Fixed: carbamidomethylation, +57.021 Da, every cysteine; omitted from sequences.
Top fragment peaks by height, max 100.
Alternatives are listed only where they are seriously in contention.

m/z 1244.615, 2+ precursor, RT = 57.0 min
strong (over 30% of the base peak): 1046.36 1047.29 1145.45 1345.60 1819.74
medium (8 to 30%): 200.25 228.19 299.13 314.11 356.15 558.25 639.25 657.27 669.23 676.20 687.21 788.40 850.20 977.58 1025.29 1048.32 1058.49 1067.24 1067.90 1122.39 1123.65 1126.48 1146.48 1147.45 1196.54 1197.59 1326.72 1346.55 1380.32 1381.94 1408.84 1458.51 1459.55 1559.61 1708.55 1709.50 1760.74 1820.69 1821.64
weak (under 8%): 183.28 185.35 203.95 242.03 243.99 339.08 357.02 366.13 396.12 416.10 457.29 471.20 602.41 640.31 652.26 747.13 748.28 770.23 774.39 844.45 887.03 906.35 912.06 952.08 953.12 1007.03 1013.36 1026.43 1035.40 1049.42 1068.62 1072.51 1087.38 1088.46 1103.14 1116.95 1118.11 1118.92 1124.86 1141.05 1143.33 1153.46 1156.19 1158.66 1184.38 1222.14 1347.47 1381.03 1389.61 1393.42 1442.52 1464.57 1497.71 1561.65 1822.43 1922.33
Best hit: NLQPDTPYTITVVPVYSEGDGGR(+10), almost certain
Molecular formula: C103[13C]6H168N24[15N]4O38; Cleavages seen: 12 of 22; Neutral mass: 2487.215 Da; Order not shown by the fragments: N1-L2, P4-T6, P7-Y8, T9-I10, T11-V12, P14-V15, S17-E18, G19-D20, G22-R23
Fragment assignments: 228.19: b2+; 242.03: y2+; 299.13: y3+; 339.08: b3-NH3+; 356.15: b3+; 357.02: b3+ 13C; 396.12: y4-H2O+; 471.20: y5+; 652.26: b6-NH3+; 669.23: b6+; 687.21: y7+; 748.28: b7-H2O+; 850.20: y8+; 1013.36: b9-NH3+; 1046.36: y10+; 1047.29: y10+ 13C; 1067.24: y20++; 1126.48: b10-NH3+; 1145.45: y11+; 1146.48: y11+ 13C; 1345.60: y13+; 1346.55: y13+ 13C; 1559.61: y15+; 1819.74: y17+; 1820.69: y17+ 13C

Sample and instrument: Species sampled: Sus scrofa domesticus. Digestion protease: trypsin. How were the spectra acquired? On Orbitrap Fusion Lumos, using HCD. Expect fragment mass errors of up to 0.5 m/z.